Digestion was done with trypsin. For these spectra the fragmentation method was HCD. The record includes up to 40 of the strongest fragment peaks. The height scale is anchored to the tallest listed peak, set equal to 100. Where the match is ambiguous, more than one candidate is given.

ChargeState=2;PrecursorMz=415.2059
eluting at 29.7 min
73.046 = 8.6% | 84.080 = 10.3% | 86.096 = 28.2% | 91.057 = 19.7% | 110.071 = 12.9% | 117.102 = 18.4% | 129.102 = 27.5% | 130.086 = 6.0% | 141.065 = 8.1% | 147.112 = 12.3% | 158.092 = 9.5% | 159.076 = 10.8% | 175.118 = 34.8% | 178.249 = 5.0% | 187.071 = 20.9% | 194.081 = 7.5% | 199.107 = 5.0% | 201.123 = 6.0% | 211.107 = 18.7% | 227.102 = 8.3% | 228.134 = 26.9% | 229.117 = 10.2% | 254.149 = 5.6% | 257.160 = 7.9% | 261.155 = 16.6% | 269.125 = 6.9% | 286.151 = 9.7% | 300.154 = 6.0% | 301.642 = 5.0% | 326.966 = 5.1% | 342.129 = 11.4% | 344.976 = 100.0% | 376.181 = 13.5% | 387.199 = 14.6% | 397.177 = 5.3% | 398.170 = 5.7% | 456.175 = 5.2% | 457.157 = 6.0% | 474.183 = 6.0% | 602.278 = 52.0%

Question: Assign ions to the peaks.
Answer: 84.08 [K-NH3 immonium] | 129.10 [y1-H2O] | 130.09 [y1-NH3] | 147.11 [y1] | 211.11 [b2-NH3] | 228.13 [b2] | 261.16 [y2] | 301.64 [y5++] | 342.13 [internal PED] | 376.18 [y3] | 456.18 [internal PEDN] | 602.28 [y5]

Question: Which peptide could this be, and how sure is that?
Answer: VQPEDNK, 0.90

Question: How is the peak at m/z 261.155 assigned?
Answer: You are looking at y2 at m/z 261.155, which corresponds to the last 2 residues (NK), charge 1+.

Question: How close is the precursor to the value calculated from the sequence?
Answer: The calculated value is m/z 415.2061, and the resulting error is -0.6 ppm.